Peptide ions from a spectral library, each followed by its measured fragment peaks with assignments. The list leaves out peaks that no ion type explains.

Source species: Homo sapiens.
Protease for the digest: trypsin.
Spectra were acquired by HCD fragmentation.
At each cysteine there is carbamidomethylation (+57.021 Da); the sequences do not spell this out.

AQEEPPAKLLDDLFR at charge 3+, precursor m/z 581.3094
102.055	15	imm. E
120.081	24	imm. F
141.102	13	PA-CO internal
158.092	5	y1-NH3+
169.097	12	PA internal
172.108	6	a2+
175.119	38	y1+
183.077	65	b2-NH3+
195.113	11	PP internal
199.108	6	EP-CO internal
200.103	70	b2+
200.140	9	AK internal
201.124	16	LD-CO internal
209.092	8	EP-H2O internal
227.102	7	EP internal
229.119	5	LD internal
231.098	14	EE-CO internal
241.082	21	EE-H2O internal
259.092	18	EE internal
266.150	17	PPA internal
297.192	18	PAK internal
305.161	8	y2-NH3+
312.118	7	b3-NH3+
322.188	8	y2+
329.145	13	b3+
344.144	7	LDD internal
394.245	29	PPAK internal
410.277	10	PAKL internal
435.272	51	y3+
510.299	12	y8++
550.299	47	y4+
594.343	36	y10++
642.869	100	y11++
665.325	33	y5+
778.409	59	y6+
891.493	61	y7+
1019.591	22	y8+
1090.625	21	y9+
1187.679	46	y10+
1284.729	8	y11+
How sure: firm, 99%

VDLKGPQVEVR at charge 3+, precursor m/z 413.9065
101.071	14	imm. Q
102.055	8	imm. E
112.087	6	imm. R-NH3
158.092	14	y1-NH3+
175.119	57	y1+
187.108	14	a2+
215.102	9	b2+
257.160	6	y2-NH3+
274.187	44	y2+
283.139	6	GPQ internal
325.186	5	PQV internal
403.230	16	y3+
448.253	4	y8-NH3++
456.767	16	y8++
502.299	17	y4+
613.333	14	y5-NH3+
630.357	5	y5+
727.407	33	y6+
767.406	9	y7-NH3+
784.429	100	y7+
912.527	12	y8+
How sure: firm, 99%

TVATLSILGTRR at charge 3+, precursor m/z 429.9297
112.087	4	imm. R-NH3
145.097	8	AT-CO internal
155.081	6	AT-H2O internal
158.092	4	y1-NH3+
173.093	9	AT internal
173.128	100	a2+
175.119	26	y1+
183.112	3	b2-H2O+
187.144	12	TL-CO internal
199.180	4	IL-CO internal
201.123	21	b2+
215.138	4	TL internal
227.175	4	IL internal
244.165	15	a3+
355.197	8	b4-H2O+
373.208	3	b4+
401.747	6	y7++
458.292	8	y8++
472.262	10	y4-NH3+
489.288	5	y4+
508.813	9	y9++
535.327	5	y10-H2O++
544.332	31	y10++
585.345	10	y5-NH3+
602.372	5	y5+
698.429	4	y6-NH3+
785.462	11	y7-NH3+
802.488	4	y7+
898.543	3	y8-NH3+
How sure: firm, 99%